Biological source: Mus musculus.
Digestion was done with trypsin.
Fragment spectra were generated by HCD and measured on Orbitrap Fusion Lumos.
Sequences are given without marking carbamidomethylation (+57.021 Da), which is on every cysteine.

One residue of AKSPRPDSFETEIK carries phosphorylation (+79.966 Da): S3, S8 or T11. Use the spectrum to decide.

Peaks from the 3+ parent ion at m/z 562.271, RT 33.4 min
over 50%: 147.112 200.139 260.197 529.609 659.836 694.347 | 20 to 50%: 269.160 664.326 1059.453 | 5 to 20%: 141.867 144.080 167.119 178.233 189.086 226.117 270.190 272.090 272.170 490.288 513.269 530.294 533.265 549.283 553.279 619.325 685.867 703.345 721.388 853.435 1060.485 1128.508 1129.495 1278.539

S3 carries the modification: AKS[Phospho]PRPDSFETEIK. What is seen for y9(2+) at 533.265, y11(2+) at 659.836 and y7 at 853.435 fits S3 and does not fit S8. A modification at S3 accounts for y4 at 490.288, y5 at 619.325 and y11(2+) at 659.836, whereas one at T11 does not.

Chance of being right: 99%
Fragment ions:
| m/z | ion |
|---|---|
| 147.112 | y1 |
| 260.197 | y2 |
| 490.288 | y4 |
| 619.325 | y5 |
| 853.435 | y7 |
| 533.265 | y9(2+) |
| 659.836 | y11(2+) |
| 200.139 | b2 |
| 694.347 | y12-H3PO4(2+) |
| 269.160 | b3-H3PO4 |
| 549.283 | b10-H3PO4(2+) |
| 1278.539 | b11-H2O |
| 664.326 | b12-H3PO4(2+) |
| 529.609 | p-H3PO4(3+) |